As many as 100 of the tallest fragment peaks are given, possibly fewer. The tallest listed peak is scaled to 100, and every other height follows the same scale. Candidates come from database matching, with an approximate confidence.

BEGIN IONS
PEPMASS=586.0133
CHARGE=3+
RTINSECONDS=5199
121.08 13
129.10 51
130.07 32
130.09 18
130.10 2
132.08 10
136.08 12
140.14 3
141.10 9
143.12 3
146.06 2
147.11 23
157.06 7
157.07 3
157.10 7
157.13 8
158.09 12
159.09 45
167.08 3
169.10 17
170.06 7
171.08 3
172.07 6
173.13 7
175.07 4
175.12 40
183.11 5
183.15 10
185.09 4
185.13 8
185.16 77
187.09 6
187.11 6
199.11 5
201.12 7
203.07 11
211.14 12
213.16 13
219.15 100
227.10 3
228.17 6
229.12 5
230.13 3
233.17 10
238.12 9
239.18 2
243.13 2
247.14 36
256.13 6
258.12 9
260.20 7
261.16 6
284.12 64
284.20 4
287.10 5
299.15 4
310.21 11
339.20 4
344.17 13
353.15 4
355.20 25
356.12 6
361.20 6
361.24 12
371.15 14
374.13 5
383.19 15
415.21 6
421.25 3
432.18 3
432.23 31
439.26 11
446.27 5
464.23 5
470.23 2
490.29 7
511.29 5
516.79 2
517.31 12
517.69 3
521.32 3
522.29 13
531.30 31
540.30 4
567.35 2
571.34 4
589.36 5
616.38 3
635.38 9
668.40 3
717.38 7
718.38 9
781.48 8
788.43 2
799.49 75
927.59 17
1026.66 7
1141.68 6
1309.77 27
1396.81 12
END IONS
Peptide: VFLSPADVKPLVETIK
ID confidence: 0.99
Calculated mass: 1755.0182 Da
Error: -0.1 ppm
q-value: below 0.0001
Neutral mass: 1755.018 Da
Identified fragments: {"a(2)": 219.15, "y(7)": 799.49, "internal PAD": 284.12, "y(1)-H2O": 129.10, "b(2)": 247.14, "y(12)": 1309.77, "y(1)": 147.11, "y(1)-NH3": 130.09, "y(8)": 927.59, "internal PADV": 383.19, "internal SPAD": 371.15, "y(13)": 1396.81, "y(3)": 361.24, "internal PLV": 310.21, "internal PLVE": 439.26, "internal SPA-H2O": 238.12, "y(7)-H2O": 781.48, "y(2)": 260.20, "y(4)": 490.29, "y(9)": 1026.66, "internal SPA": 256.13, "y(10)": 1141.68, "y(5)": 589.36, "internal PADVK": 511.29, "internal PLVET": 540.30, "y(10)^2": 571.34}

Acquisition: This one is from Priestia megaterium NBRC 15308 = ATCC 14581. Experimental condition: strain: NBRC 15308 (ATCC 14581). Protease used: trypsin. The data come from Q Exactive.